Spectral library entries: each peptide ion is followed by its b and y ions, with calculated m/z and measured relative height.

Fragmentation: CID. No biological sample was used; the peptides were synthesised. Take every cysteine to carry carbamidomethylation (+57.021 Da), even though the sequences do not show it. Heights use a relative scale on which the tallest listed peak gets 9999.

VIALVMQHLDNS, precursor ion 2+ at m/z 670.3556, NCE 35
(213.160,800) b2,(220.093,600) y2,(284.197,1600) b3,(335.120,400) y3,(397.281,1899) b4,(446.757,200) b8^2
(448.204,400) y4,(496.349,2700) b5,(503.299,300) b9^2,(528.761,200) y9^2,(560.813,2600) b10^2,(564.279,700) y10^2
(585.263,1400) y5,(617.834,9999) b11^2,(620.821,200) y11^2,(627.390,1500) b6,(713.321,800) y6,(755.448,1400) b7
(844.362,4299) y7,(892.507,1500) b8,(943.430,2500) y8,(1005.591,3300) b9,(1056.514,800) y9,(1120.618,5698) b10
(1127.551,1700) y10

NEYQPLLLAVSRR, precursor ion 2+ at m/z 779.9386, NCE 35
(244.093,555) b2,(407.156,2221) b3,(407.767,278) y7^2,(418.252,139) y3,(512.835,2084) y9^2,(517.320,278) y4
(535.215,278) b4,(576.864,555) y10^2,(588.358,555) y5,(632.267,278) b5,(658.396,9999) y11^2,(701.442,695) y6
(722.917,1111) y12^2,(745.352,278) b6,(814.526,417) y7,(858.436,139) b7,(927.610,139) y8,(971.520,139) b8
(1024.663,1944) y9,(1042.557,139) b9,(1141.625,278) b10,(1152.721,278) y10,(1315.784,278) y11,(1384.758,1250) b12

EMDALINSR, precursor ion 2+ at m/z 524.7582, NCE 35
(175.119,200) y1,(261.090,400) b2,(262.151,1100) y2,(376.117,8900) b3,(394.717,400) y7^2,(447.154,500) b4
(460.237,300) y8^2,(489.278,9999) y4,(560.238,1200) b5,(602.362,3601) y5,(673.399,1500) y6,(787.365,200) b7
(788.426,1700) y7

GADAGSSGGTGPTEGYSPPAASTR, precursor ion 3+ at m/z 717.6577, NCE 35
(244.093,1000) b3,(276.167,100) y2,(301.666,300) y6^2,(315.130,300) b4,(350.193,3999) y7^2,(363.199,400) y3
(372.151,200) b5,(393.709,1700) y8^2,(434.236,400) y4,(459.183,700) b6,(475.241,300) y9^2,(503.751,400) y10^2
(505.273,300) y5,(546.215,800) b7,(568.273,400) y11^2,(602.326,2199) y6,(603.237,1200) b8,(618.796,500) y12^2
(660.258,900) b9,(667.323,500) y13^2,(695.833,1400) y14^2,(699.378,9999) y7,(746.357,200) y15^2,(761.306,700) b10
(774.868,1100) y16^2,(786.410,3300) y8,(803.379,900) y17^2,(818.328,300) b11,(846.895,1000) y18^2,(890.411,500) y19^2
(915.380,100) b12,(918.922,600) y20^2,(949.474,500) y9,(954.440,1300) y21^2,(1006.495,700) y10,(1011.954,200) y22^2
(1016.428,300) b13,(1145.471,300) b14,(1202.492,900) b15,(1365.555,700) b16,(1452.587,900) b17

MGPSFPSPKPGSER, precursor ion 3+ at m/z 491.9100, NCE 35
(189.069,200) b2,(373.154,100) b4,(429.227,9999) y8^2,(448.215,500) y4,(477.754,1200) y9^2,(520.222,200) b5
(542.268,3000) b11^2,(545.268,300) y5,(551.288,700) y10^2,(594.804,700) y11^2,(643.330,3300) y12^2,(671.841,6699) y13^2
(673.363,400) y6

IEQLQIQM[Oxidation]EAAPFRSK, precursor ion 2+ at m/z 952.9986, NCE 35
(371.193,1250) b3,(484.277,625) b4,(612.335,1250) b5,(634.367,9999) y5,(705.404,3125) y6,(725.419,1250) b6
(767.906,1250) y13^2,(776.441,2500) y7,(831.935,3125) y14^2,(853.478,625) b7,(879.946,625) b15^2,(896.457,625) y15^2
(905.484,1250) y8,(1052.519,1875) y9,(1180.578,3125) y10,(1200.593,1250) b10,(1271.630,1875) b11,(1293.662,2500) y11
(1421.721,1250) y12

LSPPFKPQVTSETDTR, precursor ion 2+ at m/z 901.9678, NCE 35
(276.167,400) y2,(753.383,100) y13^2,(801.910,9999) y14^2,(809.364,100) y7,(845.426,300) y15^2,(1133.543,1999) y10
(1261.638,100) y11,(1505.759,200) y13,(1527.769,600) b14

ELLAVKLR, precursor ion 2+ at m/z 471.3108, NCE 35
(175.119,800) y1,(243.134,3300) b2,(258.187,200) y4^2,(288.203,1899) y2,(293.705,1600) y5^2,(350.247,9999) y6^2
(356.218,1300) b3,(406.789,3899) y7^2,(416.298,6801) y3,(427.255,1200) b4,(515.366,7499) y4,(526.324,700) b5
(586.404,9999) y5,(654.419,100) b6,(699.488,6401) y6,(767.503,500) b7

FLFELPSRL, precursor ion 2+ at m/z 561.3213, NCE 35
(261.160,2199) b2,(375.235,200) y3,(408.228,900) b3,(431.245,2099) y7^2,(472.288,9999) y4,(487.787,300) y8^2
(495.774,2900) b8^2,(537.271,1899) b4,(585.372,2900) y5,(650.355,4299) b5,(714.414,2300) y6,(861.483,5698) y7
(990.541,100) b8

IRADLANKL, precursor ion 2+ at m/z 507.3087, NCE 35
(260.197,1305) y2,(270.192,580) b2,(279.684,290) y5^2,(341.230,145) b3,(374.240,580) y3,(441.761,870) b8^2
(445.277,435) y4,(450.767,6523) y8^2,(456.257,4638) b4,(558.361,2463) y5,(569.341,3044) b5,(640.378,9999) b6
(744.425,435) y7,(754.421,8695) b7,(882.516,1014) b8

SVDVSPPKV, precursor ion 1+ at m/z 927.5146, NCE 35
(343.234,800) y3,(440.287,9999) y4,(527.319,1899) y5,(585.288,200) b6,(626.387,1899) y6,(741.414,700) y7
(810.436,200) b8

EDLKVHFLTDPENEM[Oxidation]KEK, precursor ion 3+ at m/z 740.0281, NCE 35
(243.632,200) b4^2,(276.155,100) y2,(358.161,100) b3,(397.689,400) y6^2,(404.250,100) y3,(435.229,200) b7^2
(462.211,200) y7^2,(486.256,200) b4,(491.771,100) b8^2,(510.737,9999) y8^2,(542.295,200) b9^2,(551.286,500) y4
(568.250,700) y9^2,(585.324,400) b5,(599.809,2300) b10^2,(618.774,600) y10^2,(648.335,400) b11^2,(675.316,1100) y11^2
(680.328,500) y5,(712.856,4899) b12^2,(722.383,1800) b6,(748.851,400) y12^2,(769.878,200) b13^2,(794.371,1000) y6
(817.380,2500) y13^2,(834.399,600) b14^2,(866.914,2400) y14^2,(869.452,500) b7,(907.917,200) b15^2,(923.414,600) y7
(930.962,1000) y15^2,(971.964,200) b16^2,(982.536,300) b8,(987.504,600) y16^2,(1020.467,3300) y8,(1036.486,500) b17^2
(1083.583,300) b9,(1135.494,500) y9,(1198.610,2800) b10,(1236.541,700) y10,(1349.625,200) y11

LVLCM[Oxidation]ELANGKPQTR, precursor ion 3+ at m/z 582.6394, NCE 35
(213.160,500) b2,(400.722,100) y7^2,(436.241,200) y8^2,(492.783,200) y9^2,(501.278,500) y4,(557.304,200) y10^2
(630.822,900) y11^2,(710.837,2500) y12^2,(735.876,800) b13^2,(767.379,9999) y13^2,(816.913,500) y14^2

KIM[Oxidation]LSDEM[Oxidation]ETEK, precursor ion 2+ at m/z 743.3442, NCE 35
(377.203,1538) y3,(502.306,769) b4,(589.338,769) b5,(653.281,1538) y5,(670.291,1538) b11^2,(679.297,9999) y11^2
(704.365,4614) b6,(782.324,4614) y6,(833.407,1538) b7,(897.351,2307) y7,(984.383,4614) y8,(1097.467,4614) y9
(1109.485,1538) b9,(1244.502,3076) y10,(1339.576,1538) b11,(1357.586,1538) y11